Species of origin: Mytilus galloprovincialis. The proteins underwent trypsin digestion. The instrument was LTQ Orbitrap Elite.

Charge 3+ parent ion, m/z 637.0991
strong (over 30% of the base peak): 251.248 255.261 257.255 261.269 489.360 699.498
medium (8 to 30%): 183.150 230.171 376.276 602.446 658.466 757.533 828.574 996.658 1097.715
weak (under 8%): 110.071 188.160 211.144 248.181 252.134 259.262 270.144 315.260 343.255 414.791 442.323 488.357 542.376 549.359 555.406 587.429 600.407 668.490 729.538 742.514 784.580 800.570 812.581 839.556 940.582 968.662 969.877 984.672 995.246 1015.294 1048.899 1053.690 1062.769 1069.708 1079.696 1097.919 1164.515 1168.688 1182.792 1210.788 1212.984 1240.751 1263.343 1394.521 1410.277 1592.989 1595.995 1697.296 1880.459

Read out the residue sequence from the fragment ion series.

A neutral mass of 1908.275 Da follows from the precursor at m/z 637.0991 with charge 3+.

y-ion series, C-terminus onward, starting at 19.018 (water plus a proton):
y1 376.276: +357.258 = K(+229.16)
y2 489.360: +113.084 = L/I
y3 602.446: +113.086 = L/I
y4 699.498: +97.052 = P
y5 812.581: +113.083 = L/I
y7 984.672: +172.091 = tentatively A + T, order unknown
From the last y ion up to MH+: 924.61 = a gap (residues unknown)

The b series is read from the N-terminus and starts from a proton (1.007):
b1 587.429: +586.422 = K(+229.16) with the terminal +229.16
b2 658.466: +71.037 = A
b3 757.533: +99.067 = V
b4 828.574: +71.041 = A
b6 996.658: +168.084 = tentatively A + P, order unknown
b7 1097.715: +101.057 = T
b8 1210.788: +113.073 = L/I

The complement of y 984.672 lies 97.04 from b 828.574: P
The complement of y 984.672 lies 71.04 from b 996.658: A

Peptide matched to the spectrum: (+229.16)-K(+229.16)AVAPATIPILK(+229.16), computed mass 1908.274 Da. These steps cannot tell L from I.

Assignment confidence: 99%
Peak identities: 183.150 int IP-CO, 211.144 int IP, 230.171 cleaved tag, 252.134 int PAT-H2O, 270.144 int PAT, 376.276 y1+, 414.791 b4++, 489.360 y2+, 549.359 b7++, 587.429 b1+, 602.446 y3+, 658.466 b2+, 699.498 y4+, 729.538 a3+, 757.533 b3+, 812.581 y5+, 828.574 b4+, 968.662 a6+, 984.672 y7+, 996.658 b6+, 1069.708 a7+, 1079.696 b7-H2O+, 1097.715 b7+, 1182.792 a8+, 1210.788 b8+